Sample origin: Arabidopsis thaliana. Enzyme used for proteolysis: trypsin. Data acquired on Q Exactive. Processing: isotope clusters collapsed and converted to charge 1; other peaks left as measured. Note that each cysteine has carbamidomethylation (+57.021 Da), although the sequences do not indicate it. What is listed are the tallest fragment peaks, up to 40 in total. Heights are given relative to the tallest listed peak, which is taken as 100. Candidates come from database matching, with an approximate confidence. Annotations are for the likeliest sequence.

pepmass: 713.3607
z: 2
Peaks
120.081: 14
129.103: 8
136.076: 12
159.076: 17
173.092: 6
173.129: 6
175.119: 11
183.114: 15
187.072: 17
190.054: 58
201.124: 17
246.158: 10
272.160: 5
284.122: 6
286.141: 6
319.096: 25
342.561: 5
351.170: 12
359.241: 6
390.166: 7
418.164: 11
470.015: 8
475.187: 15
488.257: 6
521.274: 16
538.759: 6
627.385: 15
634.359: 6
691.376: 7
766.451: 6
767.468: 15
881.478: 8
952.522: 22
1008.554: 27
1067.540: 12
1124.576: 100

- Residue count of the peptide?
  Its length is 13 residues.

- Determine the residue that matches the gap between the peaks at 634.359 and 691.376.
  The residue matching the gap of 57.017 is glycine (G), residue mass 57.021.

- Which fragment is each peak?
  351.17,y3 +M[Oxidation]GK
521.27,y5 +GI
634.36,y6 +L
691.38,y7 +G
1008.55,y10 +GFL
190.05,b1 +[Acetyl]-M[Oxidation]
319.10,b2 +E
418.16,b3 +V
475.19,b4 +G
129.10,y1-H2O
627.39,y7-CH4SO
390.17,a3
286.14,int(EVG)
120.08,Imm-F

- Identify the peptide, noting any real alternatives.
  [Acetyl]-M[Oxidation]EVGFLGLGIM[Oxidation]GK
Reliability: very strong, 99%
Close rivals: -

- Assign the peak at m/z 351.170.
  m/z 351.170: y3, the last 3 residues (MGK), charge 1+.